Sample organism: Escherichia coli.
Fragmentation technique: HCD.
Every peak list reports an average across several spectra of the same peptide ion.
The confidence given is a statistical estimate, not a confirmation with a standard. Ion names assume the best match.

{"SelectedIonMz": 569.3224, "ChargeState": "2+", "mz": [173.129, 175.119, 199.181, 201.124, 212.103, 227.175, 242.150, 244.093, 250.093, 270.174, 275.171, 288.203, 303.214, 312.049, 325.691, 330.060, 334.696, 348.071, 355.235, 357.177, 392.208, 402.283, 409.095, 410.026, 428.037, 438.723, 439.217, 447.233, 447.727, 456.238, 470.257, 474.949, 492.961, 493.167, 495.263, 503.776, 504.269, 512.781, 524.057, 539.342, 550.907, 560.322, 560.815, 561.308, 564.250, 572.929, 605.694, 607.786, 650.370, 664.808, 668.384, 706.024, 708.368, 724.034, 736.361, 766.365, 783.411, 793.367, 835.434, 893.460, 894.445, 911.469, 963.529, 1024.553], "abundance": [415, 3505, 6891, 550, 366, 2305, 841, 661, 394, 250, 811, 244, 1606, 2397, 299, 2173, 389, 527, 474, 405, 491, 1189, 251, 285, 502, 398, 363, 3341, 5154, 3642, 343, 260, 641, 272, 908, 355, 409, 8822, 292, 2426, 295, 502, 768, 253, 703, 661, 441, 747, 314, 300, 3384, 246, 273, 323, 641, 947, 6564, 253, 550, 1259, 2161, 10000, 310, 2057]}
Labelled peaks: y1 (175.12), a2 (199.18), b2 (227.18), LQ internal (242.15), QD internal (244.09), y4^2 (270.17), y2 (303.21), y5-18^2 (325.69), y5^2 (334.70), b3 (355.24), LQD internal (357.18), y6^2 (392.21), y3 (402.28), y7-18^2 (447.23), y7-17^2 (447.73), y7^2 (456.24), b4 (470.26), y8-18^2 (503.78), y8-17^2 (504.27), y8^2 (512.78), y4 (539.34), parent-18^2 (560.32), parent-17^2 (560.82), parent-17^2 iso1 (561.31), y5-18 (650.37), y5 (668.38), a6 (708.37), b6 (736.36), y6 (783.41), b7 (835.43), y7-18 (893.46), y7-17 (894.45), y7 (911.47), b8 (963.53), y8 (1024.55)
Assignment: ILQDEHVKR
ID confidence: 99%
Runners-up: none
Modifications: none; Monoisotopic mass: 1136.6302 Da; Explained intensity: 81%; Protein match: Lipopolysaccharide export system ATP-binding protein LptB (lptB, P0A9V1); Location: 224-232; Taxon: Escherichia coli